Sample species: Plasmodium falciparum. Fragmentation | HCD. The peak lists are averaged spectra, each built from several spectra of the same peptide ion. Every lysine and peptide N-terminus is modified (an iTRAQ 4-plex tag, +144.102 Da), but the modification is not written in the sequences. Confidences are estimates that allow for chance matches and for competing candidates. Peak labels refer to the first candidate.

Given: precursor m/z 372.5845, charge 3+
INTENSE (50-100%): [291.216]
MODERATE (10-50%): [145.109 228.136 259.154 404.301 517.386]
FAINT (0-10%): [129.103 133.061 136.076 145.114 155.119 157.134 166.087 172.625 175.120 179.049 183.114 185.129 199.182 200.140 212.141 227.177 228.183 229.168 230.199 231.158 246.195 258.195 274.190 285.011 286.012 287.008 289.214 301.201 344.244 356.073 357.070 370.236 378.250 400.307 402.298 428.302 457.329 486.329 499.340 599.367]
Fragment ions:
* 291.216 = y1+ +K
* 404.301 = y2+ +L
* 517.386 = y3+ +L
* 259.154 = b1+ +N
* 599.367 = b4+ +IIN
* 274.190 = y1-NH3+
* 231.158 = a1+
* 344.244 = a2+
* 457.329 = a3+
* 199.182 = int II-CO
* 200.140 = int IN-CO
* 227.177 = int II
* 228.136 = int IN
* 145.109 = intact tag
Match: NIINLLK 65%; or NIINLIK 35%